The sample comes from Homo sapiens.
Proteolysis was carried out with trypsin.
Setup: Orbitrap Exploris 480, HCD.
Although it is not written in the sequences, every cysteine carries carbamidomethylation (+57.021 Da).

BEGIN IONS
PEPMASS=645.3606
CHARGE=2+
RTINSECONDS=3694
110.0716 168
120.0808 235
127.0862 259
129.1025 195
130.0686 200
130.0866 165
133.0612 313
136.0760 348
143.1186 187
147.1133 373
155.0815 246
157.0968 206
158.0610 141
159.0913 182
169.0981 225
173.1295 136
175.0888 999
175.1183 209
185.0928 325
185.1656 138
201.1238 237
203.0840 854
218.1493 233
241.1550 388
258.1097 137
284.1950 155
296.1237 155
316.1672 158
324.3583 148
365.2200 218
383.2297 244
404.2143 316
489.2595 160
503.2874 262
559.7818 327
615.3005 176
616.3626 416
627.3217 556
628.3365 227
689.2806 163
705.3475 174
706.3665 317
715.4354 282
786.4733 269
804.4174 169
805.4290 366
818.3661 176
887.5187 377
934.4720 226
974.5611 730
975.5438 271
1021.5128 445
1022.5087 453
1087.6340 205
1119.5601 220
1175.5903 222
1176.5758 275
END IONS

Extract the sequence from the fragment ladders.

Converting the precursor at m/z 645.3606 (2+) to neutral mass gives 1288.707 Da.

y series (read from the C-terminus; start 19.018, water plus a proton):
y1 147.1133: +128.0955 = K
y2 218.1493: +71.0360 = A
y ion 404.2143: +186.0650 = a gap that may be W, or A + D, or E + G (this step gives no order)
y ion 503.2874: +99.0731 = V
y ion 616.3626: +113.0752 = L/I
y ion 715.4354: +99.0728 = V
y ion 786.4733: +71.0379 = A
y ion 887.5187: +101.0454 = T
y ion 974.5611: +87.0424 = S
y ion 1087.6340: +113.0729 = L/I
From the last y ion up to MH+: 202.08 = a gap that may be A + M, or T + T (this step gives no order)

Stepping through the b ions from the N-terminus, beginning from a proton (1.007):
b2 203.0840: +202.0767 = a gap that may be A + M, or D + S, or T + T (this step gives no order)
b3 316.1672: +113.0832 = L/I

Together the steps give [202.0767 Da]LSTAVLV[186.0650 Da]AK, with each open stretch written as its mass. Each L may be isoleucine.

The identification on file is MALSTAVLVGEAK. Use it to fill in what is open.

202.0767 Da is MA, whose residues add up to 202.078.
186.0650 Da is GE, whose residues add up to 186.064.
Calculated mass 1288.706 Da; observed 1288.707 Da.

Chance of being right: 0.99
Identified fragments: 129.1025 y1-H2O | 130.0866 y1-NH3 | 147.1133 y1 | 175.0888 a2 | 201.1238 y2-NH3 | 203.0840 b2 | 218.1493 y2 | 258.1097 int. GEA | 284.1950 int. AVL | 316.1672 b3 | 404.2143 y4 | 503.2874 y5 | 616.3626 y6 | 715.4354 y7 | 786.4733 y8 | 887.5187 y9 | 974.5611 y10 | 1087.6340 y11